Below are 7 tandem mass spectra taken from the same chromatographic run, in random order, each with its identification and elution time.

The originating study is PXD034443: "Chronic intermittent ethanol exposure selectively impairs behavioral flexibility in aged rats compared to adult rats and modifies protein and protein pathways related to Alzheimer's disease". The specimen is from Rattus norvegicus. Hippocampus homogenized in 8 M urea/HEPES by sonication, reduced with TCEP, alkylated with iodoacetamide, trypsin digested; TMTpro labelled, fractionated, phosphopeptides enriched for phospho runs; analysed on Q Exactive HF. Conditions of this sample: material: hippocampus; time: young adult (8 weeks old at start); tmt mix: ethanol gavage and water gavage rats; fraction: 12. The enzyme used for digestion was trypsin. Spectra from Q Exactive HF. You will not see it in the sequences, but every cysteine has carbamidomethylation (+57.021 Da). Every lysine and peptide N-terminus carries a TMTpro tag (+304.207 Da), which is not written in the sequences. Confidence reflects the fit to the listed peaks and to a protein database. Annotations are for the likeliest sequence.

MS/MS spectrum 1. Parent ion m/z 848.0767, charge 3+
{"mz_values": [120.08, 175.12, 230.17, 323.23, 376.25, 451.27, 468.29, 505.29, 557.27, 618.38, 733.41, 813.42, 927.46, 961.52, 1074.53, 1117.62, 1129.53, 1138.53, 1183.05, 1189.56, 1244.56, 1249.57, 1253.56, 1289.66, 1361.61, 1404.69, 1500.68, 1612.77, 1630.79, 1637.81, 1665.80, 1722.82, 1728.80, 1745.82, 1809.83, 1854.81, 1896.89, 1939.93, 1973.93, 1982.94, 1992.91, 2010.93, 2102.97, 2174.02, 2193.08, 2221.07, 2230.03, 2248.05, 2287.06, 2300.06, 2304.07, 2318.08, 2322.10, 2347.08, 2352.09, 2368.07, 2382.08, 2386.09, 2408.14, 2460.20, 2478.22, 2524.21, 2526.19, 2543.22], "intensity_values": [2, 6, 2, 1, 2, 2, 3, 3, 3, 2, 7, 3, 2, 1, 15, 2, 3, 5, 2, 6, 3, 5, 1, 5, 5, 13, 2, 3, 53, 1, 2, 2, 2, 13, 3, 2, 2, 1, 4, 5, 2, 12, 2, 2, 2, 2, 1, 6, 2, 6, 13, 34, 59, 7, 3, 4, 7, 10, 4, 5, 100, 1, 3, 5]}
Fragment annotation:
m/z 1630.79: y(15)-CH4SO
m/z 1074.53: y(10)-CH4SO
m/z 1745.82: y(16)-CH4SO
m/z 1404.69: b(10)
m/z 2010.93: b(16)
m/z 733.41: b(4)
m/z 1189.56: y(11)-CH4SO
m/z 175.12: y(1)
m/z 1361.61: y(13)-CH4SO
m/z 1982.94: a(16)
m/z 1138.53: y(10)
m/z 1289.66: b(9)
m/z 1973.93: y(18)-CH4SO
m/z 468.29: y(4)-CH4SO
m/z 505.29: b(2)
m/z 813.42: y(8)-CH4SO
m/z 927.46: y(9)-CH4SO
m/z 376.25: b(1)
m/z 2221.07: b(18)
m/z 1665.80: b(12)
m/z 1722.82: b(13)
m/z 1992.91: b(16)-H2O
m/z 1896.89: b(15)
m/z 2102.97: y(19)-CH4SO
m/z 2193.08: a(18)
m/z 120.08: imm. F
m/z 1117.62: b(7)
m/z 618.38: b(3)
m/z 1253.56: y(11)
m/z 1637.81: a(12)
m/z 961.52: b(6)
Match: AELDDLRGDDFNGSSNPLM(+15.99)R, probability 0.99
RT (min): 67.1

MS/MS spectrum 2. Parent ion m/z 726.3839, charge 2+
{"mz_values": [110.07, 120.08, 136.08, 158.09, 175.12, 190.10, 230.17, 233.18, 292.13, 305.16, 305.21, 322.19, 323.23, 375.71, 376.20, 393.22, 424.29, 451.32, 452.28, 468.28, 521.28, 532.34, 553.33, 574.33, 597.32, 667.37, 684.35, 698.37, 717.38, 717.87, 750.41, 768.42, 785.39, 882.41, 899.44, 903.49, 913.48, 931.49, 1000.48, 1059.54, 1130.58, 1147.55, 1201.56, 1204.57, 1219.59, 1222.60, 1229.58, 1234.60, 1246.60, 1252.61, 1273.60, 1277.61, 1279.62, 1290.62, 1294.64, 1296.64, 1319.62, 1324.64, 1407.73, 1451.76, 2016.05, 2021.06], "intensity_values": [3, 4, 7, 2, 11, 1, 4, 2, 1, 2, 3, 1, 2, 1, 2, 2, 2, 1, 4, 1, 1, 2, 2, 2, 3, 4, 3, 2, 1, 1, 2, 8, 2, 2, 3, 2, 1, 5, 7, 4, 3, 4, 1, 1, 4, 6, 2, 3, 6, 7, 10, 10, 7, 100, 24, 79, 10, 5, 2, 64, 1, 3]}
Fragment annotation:
m/z 1451.76: p
m/z 175.12: y(1)
m/z 768.42: b(4)
m/z 1000.48: y(8)
m/z 136.08: imm. Y
m/z 931.49: b(5)
m/z 120.08: imm. F
m/z 1059.54: b(6)
m/z 667.37: b(3)
m/z 452.28: b(1)
m/z 899.44: y(7)
m/z 305.21: intact tag
m/z 1130.58: b(7)
m/z 684.35: y(5)
m/z 424.29: a(1)
m/z 305.16: y(2)-NH3
m/z 158.09: y(1)-NH3
m/z 785.39: y(6)
m/z 750.41: b(4)-H2O
m/z 882.41: y(7)-NH3
m/z 376.20: y(3)-NH3
m/z 903.49: a(5)
m/z 393.22: y(3)
m/z 553.33: b(2)
m/z 717.87: p-NH3^2
m/z 521.28: y(4)
m/z 322.19: y(2)
m/z 913.48: b(5)-H2O
m/z 717.38: p-H2O^2
Match: FTNTYQAFR, probability 0.99
RT (min): 61.9

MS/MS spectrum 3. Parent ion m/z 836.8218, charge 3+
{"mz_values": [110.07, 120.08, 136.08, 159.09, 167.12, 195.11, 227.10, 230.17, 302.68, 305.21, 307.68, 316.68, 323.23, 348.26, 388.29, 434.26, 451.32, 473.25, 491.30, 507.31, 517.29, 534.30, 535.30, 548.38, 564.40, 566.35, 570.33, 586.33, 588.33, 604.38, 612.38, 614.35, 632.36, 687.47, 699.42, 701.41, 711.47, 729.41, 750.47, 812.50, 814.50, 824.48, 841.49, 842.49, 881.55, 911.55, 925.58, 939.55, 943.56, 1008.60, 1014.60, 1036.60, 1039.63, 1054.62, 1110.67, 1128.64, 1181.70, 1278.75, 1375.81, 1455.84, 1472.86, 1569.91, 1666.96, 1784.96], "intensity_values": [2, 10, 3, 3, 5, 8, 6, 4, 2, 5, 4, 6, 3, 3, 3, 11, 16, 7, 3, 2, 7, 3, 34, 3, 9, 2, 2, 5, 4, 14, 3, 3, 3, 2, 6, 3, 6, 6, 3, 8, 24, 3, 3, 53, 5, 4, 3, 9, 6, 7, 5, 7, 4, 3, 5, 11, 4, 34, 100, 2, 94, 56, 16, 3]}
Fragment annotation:
m/z 1375.81: y(14)
m/z 1472.86: y(15)
m/z 1569.91: y(16)
m/z 842.49: b(5)
m/z 535.30: b(2)
m/z 1278.75: y(13)
m/z 814.50: a(5)
m/z 1666.96: y(17)
m/z 434.26: b(1)
m/z 939.55: b(6)
m/z 812.50: y(8)
m/z 195.11: int(PP)
m/z 1036.60: b(7)
m/z 1008.60: a(7)
m/z 473.25: y(5)
m/z 517.29: b(2)-H2O
m/z 699.42: y(7)
m/z 729.41: b(4)
m/z 167.12: int(PP-CO)
m/z 1110.67: y(11)
m/z 305.21: intact tag
m/z 586.33: y(6)
m/z 911.55: a(6)
m/z 1181.70: y(12)
m/z 1039.63: y(10)
m/z 925.58: y(9)
m/z 614.35: b(3)-H2O
m/z 824.48: b(5)-H2O
m/z 701.41: a(4)
m/z 632.36: b(3)
m/z 1455.84: y(15)-NH3
m/z 507.31: a(2)
Match: ETPPLPPPPPAANLLLLGPSGR, probability 0.99
Looks chimeric with: WLPLEANPEVTNQFLK (3+, m/z 836.48): y(1) 451.32, y(2) 564.40, b(2) 604.38, y(3) 711.47, b(5) 943.56, b(6) 1014.60, y(6) 1054.62, b(7) 1128.64
RT (min): 98.3

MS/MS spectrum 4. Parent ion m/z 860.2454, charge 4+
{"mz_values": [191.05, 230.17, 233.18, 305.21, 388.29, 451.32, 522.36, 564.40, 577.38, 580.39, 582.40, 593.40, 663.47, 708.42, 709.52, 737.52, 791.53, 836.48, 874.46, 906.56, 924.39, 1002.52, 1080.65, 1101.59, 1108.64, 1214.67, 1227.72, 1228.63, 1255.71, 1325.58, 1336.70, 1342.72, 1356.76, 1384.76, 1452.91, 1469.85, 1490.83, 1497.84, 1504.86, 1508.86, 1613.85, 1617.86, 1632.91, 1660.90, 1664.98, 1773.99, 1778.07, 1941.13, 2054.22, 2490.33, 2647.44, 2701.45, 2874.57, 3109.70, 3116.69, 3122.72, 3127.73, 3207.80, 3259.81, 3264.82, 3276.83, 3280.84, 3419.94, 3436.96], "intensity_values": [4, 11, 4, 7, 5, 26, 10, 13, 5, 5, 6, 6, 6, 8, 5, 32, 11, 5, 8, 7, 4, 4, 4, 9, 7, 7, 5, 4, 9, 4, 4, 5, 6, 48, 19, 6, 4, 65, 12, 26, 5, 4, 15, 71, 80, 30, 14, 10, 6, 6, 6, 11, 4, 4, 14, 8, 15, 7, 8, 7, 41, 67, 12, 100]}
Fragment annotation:
m/z 1664.98: y(9)
m/z 1660.90: b(8)
m/z 1497.84: b(7)
m/z 1384.76: b(6)
m/z 737.52: b(1)
m/z 1773.99: b(9)
m/z 451.32: y(1)
m/z 1452.91: y(7)
m/z 1632.91: a(8)
m/z 1778.07: y(10)
m/z 564.40: y(2)
m/z 791.53: y(4)
m/z 2701.45: y(17)
m/z 1941.13: y(11)
m/z 1255.71: b(5)
m/z 874.46: int(PDNKD)
m/z 305.21: intact tag
m/z 1108.64: b(4)
m/z 906.56: y(5)
m/z 1356.76: a(6)
m/z 2054.22: y(12)
m/z 1469.85: a(7)
m/z 2647.44: b(14)
m/z 663.47: y(3)
m/z 709.52: a(1)
m/z 1227.72: a(5)
m/z 1342.72: y(17)-NH3^2
m/z 1002.52: int(PDNKDQ)
m/z 2874.57: b(16)
m/z 1080.65: a(4)
Match: KPNCFELYIPDNKDQVIK, probability 0.99
RT (min): 75.6

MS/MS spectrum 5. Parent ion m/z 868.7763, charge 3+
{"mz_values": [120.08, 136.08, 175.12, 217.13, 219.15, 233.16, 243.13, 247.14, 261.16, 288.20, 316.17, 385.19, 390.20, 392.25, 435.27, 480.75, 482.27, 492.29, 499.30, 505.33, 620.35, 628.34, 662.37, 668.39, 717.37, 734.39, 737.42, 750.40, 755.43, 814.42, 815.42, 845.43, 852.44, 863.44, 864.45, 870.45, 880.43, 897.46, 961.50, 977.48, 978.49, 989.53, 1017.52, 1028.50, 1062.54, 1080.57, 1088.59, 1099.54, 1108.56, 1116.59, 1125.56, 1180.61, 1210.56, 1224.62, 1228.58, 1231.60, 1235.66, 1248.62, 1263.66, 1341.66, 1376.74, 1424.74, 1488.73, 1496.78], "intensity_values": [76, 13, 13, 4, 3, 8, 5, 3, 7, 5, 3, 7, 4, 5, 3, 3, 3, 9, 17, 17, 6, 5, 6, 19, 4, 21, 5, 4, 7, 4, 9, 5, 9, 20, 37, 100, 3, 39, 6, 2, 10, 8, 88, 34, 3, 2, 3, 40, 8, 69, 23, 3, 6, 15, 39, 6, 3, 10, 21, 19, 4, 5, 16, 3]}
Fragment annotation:
m/z 870.45: b(5)
m/z 1017.52: b(6)
m/z 120.08: imm. F
m/z 1116.59: b(7)
m/z 1099.54: y(9)
m/z 897.46: y(7)
m/z 1228.58: y(10)
m/z 1028.50: y(8)
m/z 1263.66: b(8)
m/z 734.39: y(6)
m/z 668.39: b(3)
m/z 1341.66: y(11)
m/z 505.33: b(2)
m/z 1488.73: y(12)
m/z 175.12: y(1)
m/z 136.08: imm. Y
m/z 492.29: y(4)
m/z 852.44: b(5)-H2O
m/z 989.53: a(6)
m/z 233.16: int(FL-CO)
m/z 261.16: int(FL)
m/z 755.43: b(4)
m/z 1210.56: y(10)-H2O
m/z 620.35: y(5)
m/z 243.13: int(LE)
m/z 288.20: y(2)
m/z 392.25: b(1)
m/z 737.42: b(4)-H2O
m/z 1376.74: b(9)
m/z 390.20: int(FLE)
m/z 717.37: y(6)-NH3
m/z 1088.59: a(7)
m/z 435.27: y(3)
m/z 1235.66: a(8)
m/z 247.14: int(FV)
m/z 219.15: int(FV-CO)
m/z 880.43: y(7)-NH3
Match: SIYSDFVFLEAMYNQGFIR, probability 0.99
RT (min): 106.3

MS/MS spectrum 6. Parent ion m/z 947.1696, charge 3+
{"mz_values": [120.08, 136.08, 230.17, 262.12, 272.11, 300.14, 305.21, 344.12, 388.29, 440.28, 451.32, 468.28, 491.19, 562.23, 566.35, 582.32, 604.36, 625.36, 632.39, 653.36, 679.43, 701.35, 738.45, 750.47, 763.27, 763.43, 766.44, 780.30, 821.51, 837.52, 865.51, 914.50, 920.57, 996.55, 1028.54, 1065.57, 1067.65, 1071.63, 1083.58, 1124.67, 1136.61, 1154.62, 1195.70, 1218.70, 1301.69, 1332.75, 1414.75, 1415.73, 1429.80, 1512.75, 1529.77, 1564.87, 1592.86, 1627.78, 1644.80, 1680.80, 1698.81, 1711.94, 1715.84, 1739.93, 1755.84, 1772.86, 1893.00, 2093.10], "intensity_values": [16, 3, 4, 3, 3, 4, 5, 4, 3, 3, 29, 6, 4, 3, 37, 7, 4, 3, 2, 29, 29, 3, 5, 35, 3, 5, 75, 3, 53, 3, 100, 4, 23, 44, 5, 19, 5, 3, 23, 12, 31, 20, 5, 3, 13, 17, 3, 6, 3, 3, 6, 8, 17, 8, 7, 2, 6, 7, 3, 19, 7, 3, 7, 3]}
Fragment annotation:
m/z 865.51: b(5)
m/z 766.44: b(4)
m/z 821.51: y(5)
m/z 996.55: b(6)
m/z 566.35: y(2)
m/z 750.47: y(4)
m/z 1136.61: b(8)-H2O
m/z 451.32: y(1)
m/z 653.36: b(3)
m/z 679.43: y(3)
m/z 920.57: y(6)
m/z 1083.58: b(7)
m/z 1154.62: b(8)
m/z 1065.57: b(7)-H2O
m/z 120.08: imm. F
m/z 1301.69: b(9)
m/z 1124.67: y(8)
m/z 1627.78: b(12)-NH3
m/z 1755.84: b(14)-NH3
m/z 1644.80: b(12)
m/z 582.32: b(2)
m/z 1415.73: b(10)
m/z 468.28: b(1)
m/z 1529.77: b(11)
m/z 1698.81: b(13)-NH3
m/z 738.45: a(4)
m/z 1028.54: y(17)-H2O^2
m/z 305.21: intact tag
m/z 1067.65: y(7)
m/z 1195.70: y(9)
m/z 491.19: int(FNND)
m/z 344.12: int(NND)
m/z 262.12: int(FN)
m/z 136.08: imm. Y
m/z 837.52: a(5)
m/z 1512.75: b(11)-NH3
m/z 1772.86: b(14)
m/z 1715.84: b(13)
m/z 440.28: a(1)
m/z 625.36: a(3)
Match: YNALVMSAFNNDAGFVAALDK, probability 0.99
RT (min): 101.5

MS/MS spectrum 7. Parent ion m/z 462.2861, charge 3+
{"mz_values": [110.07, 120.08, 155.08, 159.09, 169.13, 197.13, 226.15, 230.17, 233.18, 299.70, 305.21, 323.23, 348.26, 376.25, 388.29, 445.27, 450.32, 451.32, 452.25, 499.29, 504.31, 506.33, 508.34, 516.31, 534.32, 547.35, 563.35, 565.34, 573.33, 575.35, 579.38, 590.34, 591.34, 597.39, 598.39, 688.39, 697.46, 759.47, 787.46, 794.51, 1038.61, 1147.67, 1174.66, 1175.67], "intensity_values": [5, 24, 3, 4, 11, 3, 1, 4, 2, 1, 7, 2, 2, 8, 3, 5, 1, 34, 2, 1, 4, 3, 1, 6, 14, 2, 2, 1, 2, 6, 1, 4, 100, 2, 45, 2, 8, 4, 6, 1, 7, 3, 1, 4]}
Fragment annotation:
m/z 591.34: b(4)
m/z 598.39: y(2)
m/z 451.32: y(1)
m/z 120.08: imm. F
m/z 534.32: b(3)
m/z 169.13: int(PV-CO)
m/z 697.46: y(3)
m/z 376.25: b(1)
m/z 305.21: intact tag
m/z 516.31: b(3)-H2O
m/z 787.46: b(6)
m/z 445.27: b(2)-H2O
m/z 759.47: a(6)
m/z 155.08: int(GP)
m/z 506.33: a(3)
m/z 197.13: int(PV)
m/z 573.33: b(4)-H2O
m/z 688.39: b(5)
m/z 563.35: a(4)
m/z 348.26: a(1)
m/z 299.70: y(2)^2
m/z 794.51: y(4)
Match: ASAGPVFK, probability 0.99
RT (min): 56.0